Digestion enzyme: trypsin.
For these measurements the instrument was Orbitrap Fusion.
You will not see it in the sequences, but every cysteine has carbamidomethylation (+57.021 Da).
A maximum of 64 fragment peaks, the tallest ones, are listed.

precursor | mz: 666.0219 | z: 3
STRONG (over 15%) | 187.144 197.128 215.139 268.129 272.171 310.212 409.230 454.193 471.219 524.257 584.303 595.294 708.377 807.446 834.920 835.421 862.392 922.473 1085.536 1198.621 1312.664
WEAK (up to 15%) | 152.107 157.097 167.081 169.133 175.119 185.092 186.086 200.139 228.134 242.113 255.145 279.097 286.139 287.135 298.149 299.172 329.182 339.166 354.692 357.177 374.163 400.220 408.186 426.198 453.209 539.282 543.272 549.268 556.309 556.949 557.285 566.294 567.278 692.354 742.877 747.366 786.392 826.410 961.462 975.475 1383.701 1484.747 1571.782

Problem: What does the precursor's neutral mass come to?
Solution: First m/z − 1.00728, then × 3: 1995.044 Da.

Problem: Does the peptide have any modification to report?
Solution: No modifications to list.

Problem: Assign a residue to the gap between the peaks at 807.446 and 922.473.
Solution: The difference is 115.027, which corresponds to aspartate (D), residue mass 115.027.

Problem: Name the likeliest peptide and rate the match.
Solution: {"LTIPSTANLYDVLADHPR": "high, 99%"}

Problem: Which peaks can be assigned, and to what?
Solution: 175.119 = y1, 272.171 = y2, 409.230 = y3, 524.257 = y4, 595.294 = y5, 298.149 = y5(2+), 708.377 = y6, 354.692 = y6(2+), 807.446 = y7, 922.473 = y8, 1085.536 = y9, 543.272 = y9(2+), 1198.621 = y10, 1312.664 = y11, 1383.701 = y12, 692.354 = y12(2+), 1484.747 = y13, 742.877 = y13(2+), 1571.782 = y14, 786.392 = y14(2+), 834.920 = y15(2+), 556.949 = y15(3+), 215.139 = b2, 255.145 = y2-NH3, 826.410 = y15-NH3(2+), 197.128 = b2-H2O, 310.212 = b3-H2O, 187.144 = a2, 157.097 = PS-CO internal, 167.081 = PS-H2O internal, 185.092 = PS internal, 186.086 = AN internal, 200.139 = NL-CO internal, 228.134 = NL internal, 268.129 = PST-H2O internal, 279.097 = YD internal, 286.139 = PST internal, 287.135 = TAN internal, 299.172 = ANL internal, 357.177 = PSTA internal, 400.220 = TANL internal, 471.219 = PSTAN internal, 584.303 = PSTANL internal, 557.285 = y15(3+) M+1, 835.421 = y15(2+) M+1